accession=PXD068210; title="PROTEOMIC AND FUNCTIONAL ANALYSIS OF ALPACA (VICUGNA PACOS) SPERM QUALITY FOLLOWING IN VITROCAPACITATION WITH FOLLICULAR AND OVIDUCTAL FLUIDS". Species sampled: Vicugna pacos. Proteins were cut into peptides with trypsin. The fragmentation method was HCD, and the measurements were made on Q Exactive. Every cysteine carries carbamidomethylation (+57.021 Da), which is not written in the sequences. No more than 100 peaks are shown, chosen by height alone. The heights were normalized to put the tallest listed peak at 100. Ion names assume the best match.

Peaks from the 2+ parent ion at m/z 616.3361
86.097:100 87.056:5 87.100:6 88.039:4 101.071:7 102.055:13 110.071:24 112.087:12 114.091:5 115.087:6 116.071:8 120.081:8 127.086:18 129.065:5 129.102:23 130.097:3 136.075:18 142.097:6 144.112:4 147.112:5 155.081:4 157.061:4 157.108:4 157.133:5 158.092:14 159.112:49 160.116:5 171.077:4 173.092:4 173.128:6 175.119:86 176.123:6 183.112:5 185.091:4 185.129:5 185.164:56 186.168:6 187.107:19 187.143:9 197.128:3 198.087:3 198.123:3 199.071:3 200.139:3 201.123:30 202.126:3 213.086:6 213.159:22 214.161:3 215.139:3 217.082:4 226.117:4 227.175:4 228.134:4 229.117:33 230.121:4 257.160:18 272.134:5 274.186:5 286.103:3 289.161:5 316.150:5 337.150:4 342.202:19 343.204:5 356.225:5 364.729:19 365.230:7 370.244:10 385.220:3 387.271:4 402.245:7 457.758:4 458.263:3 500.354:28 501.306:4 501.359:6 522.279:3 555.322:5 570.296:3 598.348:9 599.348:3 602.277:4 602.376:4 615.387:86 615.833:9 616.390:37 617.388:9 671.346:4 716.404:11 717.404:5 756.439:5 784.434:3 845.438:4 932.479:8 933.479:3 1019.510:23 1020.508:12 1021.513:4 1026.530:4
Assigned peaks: 86.097 -> imm. L/I, 175.119 -> y1, 185.164 -> a2, 1019.510 -> y9, 213.159 -> b2, 158.092 -> y1-NH3, 102.055 -> imm. E, 112.087 -> imm. R-NH3, 1020.508 -> y9+i, 716.404 -> y6, 932.479 -> y8, 402.245 -> y3, 176.123 -> y1+i, 87.100 -> imm. L/I+i, 186.168 -> a2+i, 289.161 -> y2, 272.134 -> y2-NH3, 717.404 -> y6+i, 87.056 -> imm. N, 845.438 -> y7, 157.108 -> y1-H2O, 1021.513 -> y9+2i, 214.161 -> b2+i, 933.479 -> y8+i, 385.220 -> y3-NH3
Candidate peptides:
  VLSSENTVLNR (almost certain)
Modified residues: none
Formula: C51H90N16O19
Monoisotopic mass: 1230.6568 Da
Bonds covered: 7 of 10
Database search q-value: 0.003
Species: Vicugna pacos
Observed mass: 1230.658 Da
Order not shown by the fragments: V1-L2, N6-V8